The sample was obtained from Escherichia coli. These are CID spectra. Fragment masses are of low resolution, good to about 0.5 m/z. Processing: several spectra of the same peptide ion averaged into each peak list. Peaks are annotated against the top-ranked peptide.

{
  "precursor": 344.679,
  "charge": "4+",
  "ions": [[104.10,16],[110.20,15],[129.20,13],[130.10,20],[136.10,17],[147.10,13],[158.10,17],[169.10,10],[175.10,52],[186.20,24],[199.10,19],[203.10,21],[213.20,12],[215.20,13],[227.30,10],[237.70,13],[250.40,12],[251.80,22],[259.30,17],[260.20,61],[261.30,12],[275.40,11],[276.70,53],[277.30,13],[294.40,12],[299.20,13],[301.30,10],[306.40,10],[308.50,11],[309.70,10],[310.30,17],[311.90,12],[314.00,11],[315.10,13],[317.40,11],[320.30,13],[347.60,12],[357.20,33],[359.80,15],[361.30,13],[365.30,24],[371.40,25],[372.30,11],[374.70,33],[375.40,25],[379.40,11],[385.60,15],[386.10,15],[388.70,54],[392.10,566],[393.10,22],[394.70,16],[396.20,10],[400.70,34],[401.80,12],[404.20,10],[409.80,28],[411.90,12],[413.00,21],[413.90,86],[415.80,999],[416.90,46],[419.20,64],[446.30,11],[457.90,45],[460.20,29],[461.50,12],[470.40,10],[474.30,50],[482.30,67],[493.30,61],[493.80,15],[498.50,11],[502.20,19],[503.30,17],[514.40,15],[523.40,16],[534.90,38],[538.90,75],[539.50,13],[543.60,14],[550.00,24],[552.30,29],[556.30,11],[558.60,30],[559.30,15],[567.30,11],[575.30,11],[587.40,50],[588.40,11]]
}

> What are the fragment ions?
260.20	y2 +LK
552.30	y4 +YE
413.90	y6++ +HH
482.30	y7++ +H
538.90	y8++ +I
587.40	y9++ +P
392.10	y9+++
415.80	y10+++ +A
203.10	b2 +MA
175.10	a2

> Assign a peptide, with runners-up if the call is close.
MAPIHHHYELK [confident, 99%]

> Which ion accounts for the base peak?
m/z 415.80 is due to y10+++, that is, the last 10 residues (APIHHHYELK), charge 3+.